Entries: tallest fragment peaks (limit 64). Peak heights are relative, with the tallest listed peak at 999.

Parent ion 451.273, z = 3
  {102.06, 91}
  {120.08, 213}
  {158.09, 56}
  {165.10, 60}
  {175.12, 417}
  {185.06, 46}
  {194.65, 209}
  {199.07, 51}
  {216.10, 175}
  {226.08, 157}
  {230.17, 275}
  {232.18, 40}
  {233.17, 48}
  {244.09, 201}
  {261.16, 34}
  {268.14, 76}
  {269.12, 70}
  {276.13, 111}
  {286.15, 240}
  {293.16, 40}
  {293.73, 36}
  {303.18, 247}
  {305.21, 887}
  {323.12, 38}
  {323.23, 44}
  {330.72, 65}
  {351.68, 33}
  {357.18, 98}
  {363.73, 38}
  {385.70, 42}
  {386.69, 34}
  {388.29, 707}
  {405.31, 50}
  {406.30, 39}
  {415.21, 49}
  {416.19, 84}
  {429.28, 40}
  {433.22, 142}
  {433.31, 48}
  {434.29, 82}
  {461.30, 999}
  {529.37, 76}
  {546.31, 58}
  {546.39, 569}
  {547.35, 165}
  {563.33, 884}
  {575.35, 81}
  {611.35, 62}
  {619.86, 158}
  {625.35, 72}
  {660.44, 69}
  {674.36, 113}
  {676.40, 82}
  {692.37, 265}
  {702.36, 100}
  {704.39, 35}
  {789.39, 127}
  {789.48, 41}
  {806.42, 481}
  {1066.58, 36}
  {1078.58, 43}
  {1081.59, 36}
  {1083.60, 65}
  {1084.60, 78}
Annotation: y1 +R = 175.12, y2 +Q = 303.18, y4 +LF = 563.33, y5 +E = 692.37, y6 +N = 806.42, y7²⁺ +K(+304.21) = 619.86, b2 +LK(+304.21) = 546.39, b3 +N = 660.44, b3²⁺ = 330.72, b4 +E = 789.48, y1-NH3 = 158.09, y2-NH3 = 286.15, y3-NH3 = 433.22, y4-NH3 = 546.31, y5-H2O = 674.36, y6-NH3 = 789.39, y7-NH3²⁺ = 611.35, b2-NH3 = 529.37, int. NE-CO = 216.10, int. NE-H2O = 226.08, int. LF-CO = 233.17, int. NE = 244.09, int. LF = 261.16, int. FQ = 276.13, int. NEL = 357.18, int. K(+304.21)N = 547.35, int. K(+304.21)NE = 676.40, imm(E) = 102.06, imm(F) = 120.08, cleaved tag = 305.21
Likeliest peptide: LK(+304.21)NELFQR
Assignment confidence: almost certain
Could also be: none close
Modified residues: a TMTpro tag on K2
Calculated monoisotopic mass: 1350.7944 Da
Backbone bonds with an ion: 6 of 7
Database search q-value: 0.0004
From protein: Hydroxyacyl-coenzyme A dehydrogenase, mitochondrial (Hadh, Q61425)
Position in protein: 126-133
Organism: Mus musculus

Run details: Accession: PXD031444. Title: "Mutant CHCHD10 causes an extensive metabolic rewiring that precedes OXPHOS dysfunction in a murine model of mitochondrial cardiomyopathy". The sample under study is from Mus musculus. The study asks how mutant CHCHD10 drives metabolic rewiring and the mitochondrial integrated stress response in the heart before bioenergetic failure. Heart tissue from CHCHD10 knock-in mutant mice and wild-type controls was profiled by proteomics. Sample details: material: heart. The proteins underwent trypsin digestion. Recorded with HCD fragmentation (instrument: Orbitrap Fusion Lumos).